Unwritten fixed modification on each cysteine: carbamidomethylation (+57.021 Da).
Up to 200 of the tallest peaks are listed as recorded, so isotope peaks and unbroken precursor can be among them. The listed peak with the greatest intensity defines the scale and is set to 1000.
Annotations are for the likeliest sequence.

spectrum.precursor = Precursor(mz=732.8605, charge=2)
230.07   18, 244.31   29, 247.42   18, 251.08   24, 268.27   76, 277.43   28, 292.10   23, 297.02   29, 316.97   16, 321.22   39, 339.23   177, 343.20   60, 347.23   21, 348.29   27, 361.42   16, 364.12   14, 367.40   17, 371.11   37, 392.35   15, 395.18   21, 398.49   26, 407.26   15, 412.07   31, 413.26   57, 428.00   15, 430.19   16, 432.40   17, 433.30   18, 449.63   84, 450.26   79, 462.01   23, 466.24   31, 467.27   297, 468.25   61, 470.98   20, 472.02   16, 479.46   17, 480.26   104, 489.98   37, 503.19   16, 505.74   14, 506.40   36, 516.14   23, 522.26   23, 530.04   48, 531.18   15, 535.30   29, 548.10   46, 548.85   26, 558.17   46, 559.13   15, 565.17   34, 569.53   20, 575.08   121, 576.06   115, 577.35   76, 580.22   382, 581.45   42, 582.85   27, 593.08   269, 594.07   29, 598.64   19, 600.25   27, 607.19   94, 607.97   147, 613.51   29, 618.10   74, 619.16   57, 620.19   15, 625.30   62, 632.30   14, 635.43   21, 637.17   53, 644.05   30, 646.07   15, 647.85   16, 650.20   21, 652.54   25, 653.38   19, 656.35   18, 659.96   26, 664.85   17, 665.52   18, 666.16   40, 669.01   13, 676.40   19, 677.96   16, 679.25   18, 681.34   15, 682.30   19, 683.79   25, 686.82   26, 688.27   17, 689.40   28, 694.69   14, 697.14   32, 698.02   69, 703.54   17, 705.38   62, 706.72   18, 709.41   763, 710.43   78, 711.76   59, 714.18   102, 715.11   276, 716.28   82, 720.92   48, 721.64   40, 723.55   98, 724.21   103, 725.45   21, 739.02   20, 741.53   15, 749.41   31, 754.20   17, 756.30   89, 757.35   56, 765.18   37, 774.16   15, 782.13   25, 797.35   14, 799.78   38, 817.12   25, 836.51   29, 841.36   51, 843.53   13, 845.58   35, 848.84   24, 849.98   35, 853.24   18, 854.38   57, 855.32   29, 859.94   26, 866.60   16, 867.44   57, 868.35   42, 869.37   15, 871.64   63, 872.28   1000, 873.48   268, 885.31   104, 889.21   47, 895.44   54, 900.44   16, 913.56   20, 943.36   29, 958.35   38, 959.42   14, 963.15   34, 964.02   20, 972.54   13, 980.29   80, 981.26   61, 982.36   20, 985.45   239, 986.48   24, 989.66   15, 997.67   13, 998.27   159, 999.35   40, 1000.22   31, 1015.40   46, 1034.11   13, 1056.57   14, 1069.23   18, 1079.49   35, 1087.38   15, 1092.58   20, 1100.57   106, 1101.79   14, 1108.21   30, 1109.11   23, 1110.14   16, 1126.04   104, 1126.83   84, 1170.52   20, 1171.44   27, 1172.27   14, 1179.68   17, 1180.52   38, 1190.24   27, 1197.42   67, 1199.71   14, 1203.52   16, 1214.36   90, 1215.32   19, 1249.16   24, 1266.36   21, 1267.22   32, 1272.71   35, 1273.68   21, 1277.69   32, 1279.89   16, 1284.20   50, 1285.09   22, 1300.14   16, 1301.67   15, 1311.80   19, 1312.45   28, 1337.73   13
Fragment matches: 339.23 y3, 467.27 y4, 468.25 y4 M+1, 480.26 b4, 565.17 a5, 575.08 b5-H2O, 580.22 y5, 593.08 b5, 594.07 b5 M+1, 607.97 y10^2+, 709.41 y6, 710.43 y6 M+1, 723.55 precursor-H2O^2+, 756.30 b6, 757.35 b6 M+1, 854.38 y7-H2O, 872.28 y7, 873.48 y7 M+1, 885.31 b7, 985.45 y8, 986.48 y8 M+1, 998.27 b8, 999.35 b8 M+1, 1100.57 y9, 1180.52 b10-NH3, 1214.36 y10, 1215.32 y10 M+1
Peptide: YSNDLYELQASR[Label:13C(6)] (confidence 99%)
Formula: C57[13C]6H95N17O23
Theoretical neutral mass: 1463.6988 Da
Mass error: +5.2 ppm
Explained intensity: 46%
Bond coverage: 8 of 11
From protein: Host cell factor 1 (Hcfc1, Q61191)
Species: Mus musculus
Residues whose order the peaks leave open: Y1-S2, A10-R12

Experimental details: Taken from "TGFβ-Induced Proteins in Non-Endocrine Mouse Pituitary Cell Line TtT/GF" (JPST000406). Taxonomy: Mus musculus. TtT/GF cells SILAC-labelled (light Arg/Lys vs 13C6 Arg/Lys); vehicle (light) mixed with TGFβ or SB431542 (heavy) samples; proteins fractionated into about 24 fractions; LC-MS/MS on LTQ Orbitrap. Digestion enzyme: trypsin. Instrument = LTQ Orbitrap. The fragment scans are low resolution (about ±0.5 m/z).